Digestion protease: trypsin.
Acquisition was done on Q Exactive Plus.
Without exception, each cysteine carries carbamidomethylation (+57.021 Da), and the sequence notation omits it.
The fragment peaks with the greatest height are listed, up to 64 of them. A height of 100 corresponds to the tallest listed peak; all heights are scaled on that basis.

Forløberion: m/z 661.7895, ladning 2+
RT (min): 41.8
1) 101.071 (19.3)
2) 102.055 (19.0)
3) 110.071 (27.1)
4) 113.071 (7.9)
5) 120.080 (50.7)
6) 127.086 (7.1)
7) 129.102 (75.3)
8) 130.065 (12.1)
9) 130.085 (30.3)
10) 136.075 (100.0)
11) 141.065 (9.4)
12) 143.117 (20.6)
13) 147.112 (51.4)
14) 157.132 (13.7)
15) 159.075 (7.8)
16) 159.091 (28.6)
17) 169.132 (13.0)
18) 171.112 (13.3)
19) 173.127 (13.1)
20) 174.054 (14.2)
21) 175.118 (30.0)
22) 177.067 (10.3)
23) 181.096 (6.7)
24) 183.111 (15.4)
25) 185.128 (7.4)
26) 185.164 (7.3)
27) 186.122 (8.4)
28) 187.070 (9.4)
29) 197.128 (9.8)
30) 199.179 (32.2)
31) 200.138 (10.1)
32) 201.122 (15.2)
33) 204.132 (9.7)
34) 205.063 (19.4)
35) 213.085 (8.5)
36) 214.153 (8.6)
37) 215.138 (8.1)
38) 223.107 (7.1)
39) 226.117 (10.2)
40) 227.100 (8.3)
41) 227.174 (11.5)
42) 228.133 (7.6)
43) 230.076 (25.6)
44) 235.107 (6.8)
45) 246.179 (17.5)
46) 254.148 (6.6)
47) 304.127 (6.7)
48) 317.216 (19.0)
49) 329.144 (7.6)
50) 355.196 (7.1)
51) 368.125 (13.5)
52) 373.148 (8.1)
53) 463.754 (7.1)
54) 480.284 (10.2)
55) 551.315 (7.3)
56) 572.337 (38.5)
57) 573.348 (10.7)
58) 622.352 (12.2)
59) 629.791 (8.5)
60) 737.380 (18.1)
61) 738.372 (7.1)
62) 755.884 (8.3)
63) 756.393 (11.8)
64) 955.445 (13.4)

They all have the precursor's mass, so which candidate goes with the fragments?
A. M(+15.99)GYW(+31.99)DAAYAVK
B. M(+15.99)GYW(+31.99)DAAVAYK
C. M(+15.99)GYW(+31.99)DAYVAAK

A, i.e. M(+15.99)GYW(+31.99)DAAYAVK. Looking at matched b and y ions, we get 10 for A, 8 for B and 7 for C.

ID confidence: 90%
Fragment matches: Y immonium 136.08, y1-H2O 129.10, y1 147.11, y1-NH3 130.09, W immonium 159.09, b2 205.06, y3 317.22, y7 737.38, y2 246.18, b3 368.13, y8 955.45, y6 622.35, a2 177.07, y4 480.28, b2-CH4SO 141.07, p-CH4SO(2+) 629.79, y5 551.32, b3-CH4SO 304.13